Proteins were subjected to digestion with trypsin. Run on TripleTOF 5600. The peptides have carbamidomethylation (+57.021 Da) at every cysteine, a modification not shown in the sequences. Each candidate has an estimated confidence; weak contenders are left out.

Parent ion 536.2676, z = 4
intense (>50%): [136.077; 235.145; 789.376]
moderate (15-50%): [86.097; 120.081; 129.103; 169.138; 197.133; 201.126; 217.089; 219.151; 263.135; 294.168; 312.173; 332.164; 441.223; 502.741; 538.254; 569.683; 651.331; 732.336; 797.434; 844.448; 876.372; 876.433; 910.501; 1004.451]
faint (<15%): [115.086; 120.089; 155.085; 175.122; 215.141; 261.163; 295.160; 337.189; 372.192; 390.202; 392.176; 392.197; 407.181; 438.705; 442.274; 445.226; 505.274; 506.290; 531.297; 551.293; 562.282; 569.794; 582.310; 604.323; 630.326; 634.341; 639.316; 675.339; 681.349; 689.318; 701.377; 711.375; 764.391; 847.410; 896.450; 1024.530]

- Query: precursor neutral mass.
  The m/z less the proton mass (1.00728), all multiplied by 4, is 2141.041 Da.

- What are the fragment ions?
  imm. Y at 136.077 | a2 at 235.145 | y7 at 789.376 | imm. L/I at 86.097 | imm. F at 120.081 | y6 at 732.336 | y11++ at 538.254 | y10 at 1004.451 | y2 at 312.173 | b2 at 263.135 | y3 at 441.223 | y10++ at 502.741 | y2-H2O at 294.168 | y14++ at 689.318 | int. LF at 261.163 | y1 at 175.122 | b4 at 505.274 | y8++ at 438.705 | y5 at 675.339 | b3 at 392.176

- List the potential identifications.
  1. YVELFLNSTAGASGGAYEHR - fairly high, 90%